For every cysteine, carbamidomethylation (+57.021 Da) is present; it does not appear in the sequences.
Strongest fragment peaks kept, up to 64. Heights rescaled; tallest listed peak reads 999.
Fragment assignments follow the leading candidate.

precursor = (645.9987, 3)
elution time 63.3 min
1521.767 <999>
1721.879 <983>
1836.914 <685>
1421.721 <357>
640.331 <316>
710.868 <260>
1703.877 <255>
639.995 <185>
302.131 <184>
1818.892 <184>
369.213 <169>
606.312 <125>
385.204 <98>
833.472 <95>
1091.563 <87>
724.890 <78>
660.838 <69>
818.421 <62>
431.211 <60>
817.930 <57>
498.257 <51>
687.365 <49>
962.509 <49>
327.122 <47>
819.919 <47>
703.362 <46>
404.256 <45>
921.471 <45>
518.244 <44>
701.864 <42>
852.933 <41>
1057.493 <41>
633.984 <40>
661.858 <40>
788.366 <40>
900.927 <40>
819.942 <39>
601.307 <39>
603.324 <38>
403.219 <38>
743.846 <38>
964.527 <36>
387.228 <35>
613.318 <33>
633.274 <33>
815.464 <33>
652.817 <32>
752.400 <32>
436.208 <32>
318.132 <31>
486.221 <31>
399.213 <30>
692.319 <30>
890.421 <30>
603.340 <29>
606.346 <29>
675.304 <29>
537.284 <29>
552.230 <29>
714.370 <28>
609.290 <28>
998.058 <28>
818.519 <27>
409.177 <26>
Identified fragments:
  404.26 y_4
  606.31 y_6 +DS
  833.47 y_8 +VK
  962.51 y_9 +E
  1091.56 y_10 +E
  710.87 y_13²⁺ +TDI
  1521.77 y_14 +T
  817.93 y_15²⁺ +L
  1721.88 y_16 +S
  1836.91 y_17 +D
  302.13 b_3 +VDS
  387.23 y_4-NH3
  815.46 y_8-H2O
  537.28 y_10-H2O²⁺
  701.86 y_13-H2O²⁺
  1703.88 y_16-H2O
  852.93 y_16-NH3²⁺
  1818.89 y_17-H2O
  498.26 b_5-H2O
  640.00 parent-H2O³⁺
  640.33 parent-NH3³⁺
  318.13 int(TTD)
  403.22 int(SLTT)
Proposed sequence: VDSLTTDIEEVKDSAVSK (prob. 99%)
Mods: none; Monoisotopic mass: 1934.9684 Da; Error: +3.0 ppm; Bond coverage: 10 of 17; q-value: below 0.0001; Order not fixed by the main ion series: T6-I8, V11-K12, D13-S14, A15-K18

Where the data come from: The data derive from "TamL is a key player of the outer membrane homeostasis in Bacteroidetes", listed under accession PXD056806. organism=Flavobacterium johnsoniae. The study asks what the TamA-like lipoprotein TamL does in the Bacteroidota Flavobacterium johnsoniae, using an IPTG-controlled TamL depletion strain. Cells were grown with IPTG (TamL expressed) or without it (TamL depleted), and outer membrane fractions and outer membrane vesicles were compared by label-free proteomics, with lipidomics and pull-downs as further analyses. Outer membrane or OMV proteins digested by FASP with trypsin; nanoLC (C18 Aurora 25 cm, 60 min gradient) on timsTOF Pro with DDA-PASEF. Experimental condition: medium: CYE medium. The digestion used trypsin. MS used: timsTOF Pro.